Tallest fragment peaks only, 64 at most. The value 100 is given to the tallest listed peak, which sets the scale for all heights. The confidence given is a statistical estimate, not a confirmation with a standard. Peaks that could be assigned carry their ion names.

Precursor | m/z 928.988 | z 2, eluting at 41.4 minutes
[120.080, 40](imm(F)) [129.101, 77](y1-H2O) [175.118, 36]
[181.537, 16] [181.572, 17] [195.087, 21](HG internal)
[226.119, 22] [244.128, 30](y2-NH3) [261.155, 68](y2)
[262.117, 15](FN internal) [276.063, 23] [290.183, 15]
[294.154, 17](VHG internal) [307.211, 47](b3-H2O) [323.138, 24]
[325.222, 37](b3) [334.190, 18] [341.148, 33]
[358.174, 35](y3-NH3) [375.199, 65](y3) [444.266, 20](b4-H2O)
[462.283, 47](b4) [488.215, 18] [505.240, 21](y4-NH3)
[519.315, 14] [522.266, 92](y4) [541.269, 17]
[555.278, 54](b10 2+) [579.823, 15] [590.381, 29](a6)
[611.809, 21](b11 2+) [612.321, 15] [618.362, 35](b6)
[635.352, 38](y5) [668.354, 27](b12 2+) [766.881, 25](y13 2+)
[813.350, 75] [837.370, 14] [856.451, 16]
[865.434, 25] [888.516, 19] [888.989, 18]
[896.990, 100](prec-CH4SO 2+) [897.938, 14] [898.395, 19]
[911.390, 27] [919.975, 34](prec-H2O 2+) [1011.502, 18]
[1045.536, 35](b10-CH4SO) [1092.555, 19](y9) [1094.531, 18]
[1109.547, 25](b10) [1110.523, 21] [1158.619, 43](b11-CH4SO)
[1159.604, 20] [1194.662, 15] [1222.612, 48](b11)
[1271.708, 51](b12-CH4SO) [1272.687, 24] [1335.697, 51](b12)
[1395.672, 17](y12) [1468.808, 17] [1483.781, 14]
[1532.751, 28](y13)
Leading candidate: KPVHGVM(ox)TNEIIFNNK
P(correct): 99%
Other candidates: none close
Formula: C82H133N23O24S
Monoisotopic mass: 1855.9615 Da
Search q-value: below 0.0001
Neutral mass: 1855.961 Da
Residues the ladder does not order: K1-V3, G5-V6, T8-E10, N15-K16

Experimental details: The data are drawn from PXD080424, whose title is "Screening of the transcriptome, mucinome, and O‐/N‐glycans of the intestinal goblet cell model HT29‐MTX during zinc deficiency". The sample originates from Homo sapiens. The sample was digested using trypsin. Run on Orbitrap Eclipse, fragmented with HCD.